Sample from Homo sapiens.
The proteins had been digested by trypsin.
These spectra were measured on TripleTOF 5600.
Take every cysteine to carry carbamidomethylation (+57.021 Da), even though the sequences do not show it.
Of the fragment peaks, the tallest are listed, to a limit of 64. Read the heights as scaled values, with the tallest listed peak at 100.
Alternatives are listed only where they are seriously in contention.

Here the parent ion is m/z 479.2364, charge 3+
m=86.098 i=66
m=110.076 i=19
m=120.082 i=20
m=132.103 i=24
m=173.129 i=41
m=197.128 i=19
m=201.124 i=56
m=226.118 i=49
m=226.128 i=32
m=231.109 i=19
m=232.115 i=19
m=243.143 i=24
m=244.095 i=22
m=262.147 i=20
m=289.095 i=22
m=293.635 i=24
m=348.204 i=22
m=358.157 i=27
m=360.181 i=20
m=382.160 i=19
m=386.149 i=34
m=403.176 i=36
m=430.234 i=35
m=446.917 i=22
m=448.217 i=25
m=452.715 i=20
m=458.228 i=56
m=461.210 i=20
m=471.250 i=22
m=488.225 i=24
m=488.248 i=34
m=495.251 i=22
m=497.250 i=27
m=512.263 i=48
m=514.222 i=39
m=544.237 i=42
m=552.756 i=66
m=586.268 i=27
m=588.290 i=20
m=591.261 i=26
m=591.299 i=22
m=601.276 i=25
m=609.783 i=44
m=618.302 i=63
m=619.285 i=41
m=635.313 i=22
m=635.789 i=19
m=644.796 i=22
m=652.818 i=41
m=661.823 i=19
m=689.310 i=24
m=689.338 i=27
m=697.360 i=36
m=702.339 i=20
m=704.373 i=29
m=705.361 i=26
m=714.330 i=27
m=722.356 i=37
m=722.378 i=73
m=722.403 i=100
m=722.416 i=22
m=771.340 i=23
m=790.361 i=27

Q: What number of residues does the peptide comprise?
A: 12 residues in total.

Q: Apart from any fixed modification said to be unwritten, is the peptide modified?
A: No reportable modification.

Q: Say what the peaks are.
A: y(1)+ +L (132.103) | y(6)+ (722.378) | y(10)++ (618.302) | y(11)++ +S (661.823) | b(2)+ +LS (201.124) | b(5)+ +PQC (586.268) | b(6)+ +Q (714.330) | b(10)++ (588.290) | b(11)++ +E (652.818) | y(3)-NH3+ (358.157) | y(6)-H2O+ (704.373) | y(6)-NH3+ (705.361) | y(10)-NH3++ (609.783) | a(2)+ (173.129) | int PLH (348.204) | Imm-L/I (86.098)

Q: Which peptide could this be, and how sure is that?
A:
  LSPQCQPLHNEL 99%

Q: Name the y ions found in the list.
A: y1, y6, y10 and y11.